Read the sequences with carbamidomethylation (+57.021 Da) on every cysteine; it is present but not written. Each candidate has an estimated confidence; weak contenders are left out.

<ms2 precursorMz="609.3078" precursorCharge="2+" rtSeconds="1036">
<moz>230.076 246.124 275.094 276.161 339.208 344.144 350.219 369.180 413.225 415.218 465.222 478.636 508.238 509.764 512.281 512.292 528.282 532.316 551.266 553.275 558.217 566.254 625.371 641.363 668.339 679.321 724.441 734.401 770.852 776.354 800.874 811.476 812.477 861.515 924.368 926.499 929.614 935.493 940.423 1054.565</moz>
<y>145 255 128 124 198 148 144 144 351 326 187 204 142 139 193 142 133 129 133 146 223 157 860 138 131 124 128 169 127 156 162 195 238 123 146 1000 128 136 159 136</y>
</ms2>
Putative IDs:
1. YQDSVLVHTR [firm]
Modified residues: none
Formula: C53H84N16O17
Theoretical neutral mass: 1216.6200 Da
Error: -15.6 ppm
Specificity: one end was not made by the enzyme
Annotated peaks:
ion	m/z
y8	926.499
y5	625.371
y3	413.225
int DSVL	415.218
y7	811.476
int LVH	350.219
y4	512.292
y9	1054.565
y6	724.441
y2	276.161

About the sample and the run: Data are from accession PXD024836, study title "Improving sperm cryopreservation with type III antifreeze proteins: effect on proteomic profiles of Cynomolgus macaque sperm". Digest: trypsin. The data come from timsTOF Pro.